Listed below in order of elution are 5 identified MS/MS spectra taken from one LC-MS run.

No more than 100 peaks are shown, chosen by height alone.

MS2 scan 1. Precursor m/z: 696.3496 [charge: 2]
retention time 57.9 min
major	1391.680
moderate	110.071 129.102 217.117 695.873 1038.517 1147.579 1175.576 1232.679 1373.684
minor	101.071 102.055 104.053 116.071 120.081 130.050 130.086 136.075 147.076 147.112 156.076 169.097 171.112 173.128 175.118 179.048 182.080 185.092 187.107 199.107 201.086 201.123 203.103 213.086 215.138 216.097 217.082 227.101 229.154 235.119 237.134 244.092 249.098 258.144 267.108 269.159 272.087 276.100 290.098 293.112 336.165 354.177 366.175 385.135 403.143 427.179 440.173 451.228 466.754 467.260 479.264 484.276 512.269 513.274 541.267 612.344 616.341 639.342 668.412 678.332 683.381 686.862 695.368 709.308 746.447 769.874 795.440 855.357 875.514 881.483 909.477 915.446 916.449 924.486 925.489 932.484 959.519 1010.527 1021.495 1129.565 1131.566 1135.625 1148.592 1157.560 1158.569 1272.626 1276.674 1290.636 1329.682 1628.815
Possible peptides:
#1 NELRVAPEEHPT - 99%
Modifications: none | Backbone bonds with an ion: 8 of 11
Fragment ions:
y1-H2O	102.055
immonium H	110.071
y2-H2O	199.107
a2	216.097
y2	217.117
b2	244.092
y3-H2O	336.165
y3	354.177
internal-APEE	427.179
b4	513.274
b5	612.344
b6	683.381
y6	709.308
a8	881.483
b8	909.477
a9	1010.527
b9-NH3	1021.495
b9	1038.517
y10-NH3	1131.566
a10	1147.579
a10 13C	1148.592
b10-H2O	1157.560
b10-H2O 13C	1158.569
b10	1175.576
b11	1272.626
precursor	1391.680

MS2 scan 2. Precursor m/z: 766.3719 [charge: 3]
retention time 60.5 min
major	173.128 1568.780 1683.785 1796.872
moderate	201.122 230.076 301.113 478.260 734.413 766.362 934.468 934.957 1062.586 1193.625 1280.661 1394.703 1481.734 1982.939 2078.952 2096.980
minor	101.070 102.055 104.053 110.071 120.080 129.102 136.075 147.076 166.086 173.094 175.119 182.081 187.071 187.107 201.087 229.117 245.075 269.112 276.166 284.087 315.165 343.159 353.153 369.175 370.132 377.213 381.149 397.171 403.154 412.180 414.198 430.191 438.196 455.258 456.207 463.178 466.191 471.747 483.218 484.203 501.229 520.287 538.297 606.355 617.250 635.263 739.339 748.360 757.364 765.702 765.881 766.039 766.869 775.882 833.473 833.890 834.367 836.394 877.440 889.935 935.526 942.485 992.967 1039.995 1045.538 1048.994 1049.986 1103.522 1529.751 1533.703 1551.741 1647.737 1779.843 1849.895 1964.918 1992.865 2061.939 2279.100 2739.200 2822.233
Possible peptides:
#1 SLNDALDSSNSMQTVQKTTTR - 99%
Modifications: none | Backbone bonds with an ion: 16 of 20 | Taxon: Mus musculus
Fragment ions:
immonium Q	101.070
immonium M	104.053
a2	173.128
y1	175.119
internal-DA	187.071
b2	201.122
internal-LD	229.117
internal-ND	230.076
y2	276.166
internal-NDA	301.113
b3	315.165
internal-LND	343.159
y3	377.213
b4-H2O	412.180
internal-LNDA	414.198
b4	430.191
y4	478.260
b5-H2O	483.218
b5-NH3	484.203
b5	501.229
y5	606.355
y6	734.413
y14-H2O++	775.882
y15-NH3++	833.890
y16-H2O++	889.935
y17++	934.468
y19-H2O++	1039.995
y19++	1048.994
y9	1062.586
y10	1193.625
y11	1280.661
y12	1394.703
y13	1481.734
y14-NH3	1551.741
y15	1683.785
y16-NH3	1779.843
y16	1796.872
y17-H2O	1849.895
y18-H2O	1964.918
y18	1982.939
y19-H2O	2078.952
y19	2096.980

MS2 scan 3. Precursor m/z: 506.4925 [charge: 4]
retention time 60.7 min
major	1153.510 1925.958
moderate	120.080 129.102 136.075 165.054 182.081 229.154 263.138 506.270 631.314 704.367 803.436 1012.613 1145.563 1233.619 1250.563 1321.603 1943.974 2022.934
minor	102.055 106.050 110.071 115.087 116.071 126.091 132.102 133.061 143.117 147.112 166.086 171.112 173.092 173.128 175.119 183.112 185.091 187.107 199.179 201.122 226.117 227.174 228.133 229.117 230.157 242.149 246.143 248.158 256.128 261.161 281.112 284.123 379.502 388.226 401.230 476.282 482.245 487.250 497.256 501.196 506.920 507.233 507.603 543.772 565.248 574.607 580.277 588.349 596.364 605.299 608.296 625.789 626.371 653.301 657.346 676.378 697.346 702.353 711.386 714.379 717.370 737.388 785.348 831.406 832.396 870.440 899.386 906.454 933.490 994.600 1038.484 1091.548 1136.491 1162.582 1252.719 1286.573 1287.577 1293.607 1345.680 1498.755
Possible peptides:
#1 RMLHDNRDDPAAPRQSGS - 90%
Modifications: none | Backbone bonds with an ion: 7 of 17 | Taxon: Mus musculus
Fragment ions:
y1	106.050
immonium H	110.071
b3++	201.122
internal-DPA	284.123
b3	401.230
b10++	625.789
y6	631.314
y7	702.353
y9	870.440
b8	1038.484
b9-NH3	1136.491
b9	1153.510
b10	1250.563
a11	1293.607
b11	1321.603
precursor	2022.934

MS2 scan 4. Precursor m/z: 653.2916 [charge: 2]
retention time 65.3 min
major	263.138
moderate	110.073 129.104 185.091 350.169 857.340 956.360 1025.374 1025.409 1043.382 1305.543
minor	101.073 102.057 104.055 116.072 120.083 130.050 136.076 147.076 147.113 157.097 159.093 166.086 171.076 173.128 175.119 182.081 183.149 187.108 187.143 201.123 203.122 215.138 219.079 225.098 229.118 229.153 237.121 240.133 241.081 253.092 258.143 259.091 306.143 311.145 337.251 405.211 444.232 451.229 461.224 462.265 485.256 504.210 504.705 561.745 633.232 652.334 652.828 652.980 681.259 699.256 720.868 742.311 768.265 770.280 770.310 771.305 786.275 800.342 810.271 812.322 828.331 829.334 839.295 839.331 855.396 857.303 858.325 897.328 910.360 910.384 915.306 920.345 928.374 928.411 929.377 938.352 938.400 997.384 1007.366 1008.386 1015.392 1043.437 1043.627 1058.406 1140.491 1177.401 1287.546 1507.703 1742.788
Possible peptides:
#1 KEEMDHSVSPF - 99%
Modifications: none | Backbone bonds with an ion: 6 of 10 | Taxon: Mus musculus
Fragment ions:
immonium F	120.083
y1	166.086
b2-H2O	240.133
b2	258.143
y2	263.138
y3	350.169
b10-H2O++	561.745
a6	742.311
b6	770.310
b7-H2O	839.331
b7	857.340
b8-H2O	938.400
b9	1043.437
b10	1140.491

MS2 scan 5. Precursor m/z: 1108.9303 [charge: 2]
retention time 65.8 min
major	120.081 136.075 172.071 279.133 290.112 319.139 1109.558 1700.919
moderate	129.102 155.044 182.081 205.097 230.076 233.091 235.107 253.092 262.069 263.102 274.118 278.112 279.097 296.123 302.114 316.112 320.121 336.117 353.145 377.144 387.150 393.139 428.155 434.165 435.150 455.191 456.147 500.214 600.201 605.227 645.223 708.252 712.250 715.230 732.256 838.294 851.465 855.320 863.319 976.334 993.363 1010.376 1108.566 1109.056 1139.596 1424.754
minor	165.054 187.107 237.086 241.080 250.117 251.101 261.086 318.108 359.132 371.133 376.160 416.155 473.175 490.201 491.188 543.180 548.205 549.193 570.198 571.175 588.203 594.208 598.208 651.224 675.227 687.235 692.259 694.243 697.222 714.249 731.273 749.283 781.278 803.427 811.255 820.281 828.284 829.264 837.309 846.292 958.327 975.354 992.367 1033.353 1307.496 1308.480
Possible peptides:
#1 NGFGNDGSNFGGGGSYNDFGNY - 99%
Modifications: none | Backbone bonds with an ion: 11 of 21
Fragment ions:
immonium F	120.081
immonium Y	136.075
b2-NH3	155.044
b2	172.071
y1	182.081
internal-GF	205.097
internal-ND	230.076
internal-SY-H2O	233.091
internal-DF-CO	235.107
internal-SY	251.101
internal-DF	263.102
y2-H2O	278.112
y2-NH3	279.097
y2	296.123
b3-NH3	302.114
b3	319.139
internal-DFG	320.121
y3-NH3	336.117
y3	353.145
b4-NH3	359.132
b4	376.160
internal-NDF	377.144
internal-YND	393.139
internal-FGND	434.165
b5-NH3	473.175
b5	490.201
y4	500.214
b6-NH3	588.203
y5-NH3	598.208
b6	605.227
b7-NH3	645.223
y6-NH3	712.250
b8-H2O	731.273
b8-NH3	732.256
b8	749.283
b9-NH3	846.292
b9	863.319
b10-H2O	992.367
b10-NH3	993.363
b15-H2O	1307.496
b15-NH3	1308.480

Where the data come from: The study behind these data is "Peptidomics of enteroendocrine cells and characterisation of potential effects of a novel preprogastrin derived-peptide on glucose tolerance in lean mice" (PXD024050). Biological source: Mus musculus. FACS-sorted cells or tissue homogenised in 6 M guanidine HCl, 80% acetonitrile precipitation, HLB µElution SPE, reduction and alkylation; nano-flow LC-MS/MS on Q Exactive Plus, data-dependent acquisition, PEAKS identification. Peptides analyzed as is, no protease digest.